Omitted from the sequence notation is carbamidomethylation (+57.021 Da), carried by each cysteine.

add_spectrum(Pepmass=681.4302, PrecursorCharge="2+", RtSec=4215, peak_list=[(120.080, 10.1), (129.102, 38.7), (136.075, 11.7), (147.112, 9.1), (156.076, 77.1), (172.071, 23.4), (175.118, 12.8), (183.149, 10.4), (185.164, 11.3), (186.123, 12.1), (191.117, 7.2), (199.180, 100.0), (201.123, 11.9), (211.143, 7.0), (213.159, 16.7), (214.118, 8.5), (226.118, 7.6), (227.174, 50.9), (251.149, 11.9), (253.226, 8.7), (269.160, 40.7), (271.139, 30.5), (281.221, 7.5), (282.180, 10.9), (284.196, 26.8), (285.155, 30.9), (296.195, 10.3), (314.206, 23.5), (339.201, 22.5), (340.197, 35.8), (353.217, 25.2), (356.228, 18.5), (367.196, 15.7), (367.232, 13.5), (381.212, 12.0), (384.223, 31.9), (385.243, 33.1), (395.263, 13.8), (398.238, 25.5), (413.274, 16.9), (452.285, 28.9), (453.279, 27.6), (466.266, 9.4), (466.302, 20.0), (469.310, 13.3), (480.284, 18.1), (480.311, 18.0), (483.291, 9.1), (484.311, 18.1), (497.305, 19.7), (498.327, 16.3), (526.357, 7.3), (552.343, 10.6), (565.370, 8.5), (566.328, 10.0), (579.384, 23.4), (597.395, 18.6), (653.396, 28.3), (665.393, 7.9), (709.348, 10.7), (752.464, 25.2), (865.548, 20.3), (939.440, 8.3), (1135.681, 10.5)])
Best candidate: LLGNVLVTVLAIH
Posterior probability: 99%
Also possible: none
Modified residues: none | Monoisotopic mass: 1360.8442 Da | Mass error: +1.2 ppm | Matched intensity: 64% | Bonds covered: 11 of 12 | Order taken from the database: none
Fragment ions: 156.076 -> y1, 172.071 -> internal GN, 185.164 -> internal VL-CO, 186.123 -> internal NV-CO, 199.180 -> a2, 201.123 -> internal VT, 213.159 -> internal VL, 214.118 -> internal NV, 227.174 -> b2, 251.149 -> y2-H2O, 269.160 -> y2, 271.139 -> internal GNV, 284.196 -> b3, 285.155 -> internal LGN, 296.195 -> internal LVT-H2O, 314.206 -> internal LVT, 340.197 -> y3, 381.212 -> b4-NH3, 384.223 -> internal LGNV, 385.243 -> internal TVLA, 398.238 -> b4, 413.274 -> internal VLVT, 453.279 -> y4, 469.310 -> a5, 480.284 -> b5-NH3, 497.305 -> b5, 552.343 -> y5, 653.396 -> y6, 752.464 -> y7, 865.548 -> y8, 1135.681 -> y11

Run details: Biological source: Homo sapiens. The sample: clinical group: histologically normal; time: fetal; material: heart; extract: basic reversed-phase peptide fractionation; method: basic reversed-phase fractionation, LTQ Orbitrap Elite; fraction: 02. Fragmentation by HCD.